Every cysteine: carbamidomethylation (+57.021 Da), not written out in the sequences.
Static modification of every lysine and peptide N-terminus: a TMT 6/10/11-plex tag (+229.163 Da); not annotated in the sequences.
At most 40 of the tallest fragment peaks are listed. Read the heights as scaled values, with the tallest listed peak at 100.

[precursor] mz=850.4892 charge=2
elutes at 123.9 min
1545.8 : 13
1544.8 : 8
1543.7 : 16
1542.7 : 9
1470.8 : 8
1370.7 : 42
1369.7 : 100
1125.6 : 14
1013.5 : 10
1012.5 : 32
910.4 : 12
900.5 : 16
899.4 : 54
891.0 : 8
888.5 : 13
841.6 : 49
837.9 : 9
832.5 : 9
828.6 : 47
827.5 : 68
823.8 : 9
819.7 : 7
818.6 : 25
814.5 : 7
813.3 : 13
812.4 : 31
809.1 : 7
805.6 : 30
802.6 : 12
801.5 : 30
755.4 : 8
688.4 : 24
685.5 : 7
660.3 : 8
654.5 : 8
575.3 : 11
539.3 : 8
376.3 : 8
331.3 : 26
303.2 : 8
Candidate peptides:
1. TPFLLSGTS(+27.99)YK [fairly confident]
2. TPFLLSGT(+27.99)SYK [doubtful]
The doubt is over which residue is modified.
Elemental formula: C74[13C]8H128N14[15N]2O22
Error: +2.4 ppm
Matched intensity: 65%
Cleavages seen: 9 of 10
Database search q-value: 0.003
From protein: Trifunctional enzyme subunit beta, mitochondrial (HADHB, P55084)
Organism: Homo sapiens
Precursor neutral mass: 1698.964 Da
Residues the ladder does not order: P2-F3
Assignments for the leading candidate:
303.2,a1
331.3,b1
376.3,y1
539.3,y2
575.3,b3
654.5,y3
660.3,a4
685.5,y10^2
688.4,b4
755.4,y4
801.5,b5
802.6,b5+i
812.4,y5
813.3,y5+i
841.6,prec-18^2
888.5,b6
899.4,y6
900.5,y6+i
1012.5,y7
1013.5,y7+i
1125.6,y8
1369.7,y10
1370.7,y10+i

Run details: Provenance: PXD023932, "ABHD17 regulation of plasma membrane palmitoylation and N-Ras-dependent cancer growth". Derived from Homo sapiens. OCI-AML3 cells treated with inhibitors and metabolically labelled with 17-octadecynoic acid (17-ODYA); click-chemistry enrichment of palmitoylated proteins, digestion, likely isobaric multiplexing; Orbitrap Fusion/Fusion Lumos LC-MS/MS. Conditions of this sample: strain: OCI-AML3; material: cells. Digest: trypsin. Acquired with CID fragmentation. Fragment tolerance: 0.5 m/z.